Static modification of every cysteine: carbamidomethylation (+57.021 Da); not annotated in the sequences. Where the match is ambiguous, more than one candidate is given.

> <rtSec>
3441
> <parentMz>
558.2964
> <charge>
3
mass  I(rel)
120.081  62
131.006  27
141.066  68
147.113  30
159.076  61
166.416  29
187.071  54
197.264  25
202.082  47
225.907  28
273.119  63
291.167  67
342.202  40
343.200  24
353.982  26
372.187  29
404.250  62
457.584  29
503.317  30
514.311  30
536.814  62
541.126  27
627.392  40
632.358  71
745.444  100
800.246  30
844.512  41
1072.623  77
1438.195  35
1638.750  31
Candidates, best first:
1) GENSNVGFIQLNRPK, 90%
Mods: none; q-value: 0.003; Residues the ladder does not order: G1-E2, N3-V6, G7-Q10, N12-P14
Assignments: 1072.62 y9 | 273.12 a3 | 120.08 imm F | 536.81 y9^2 | 159.08 a2 | 187.07 b2 | 627.39 y5 | 147.11 y1 | 514.31 y4

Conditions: Sample origin: Sparus aurata. Experimental condition: material: liver; trial: net handling; time: 45 days. The peptides result from digestion with trypsin. Analysis was carried out on Q Exactive.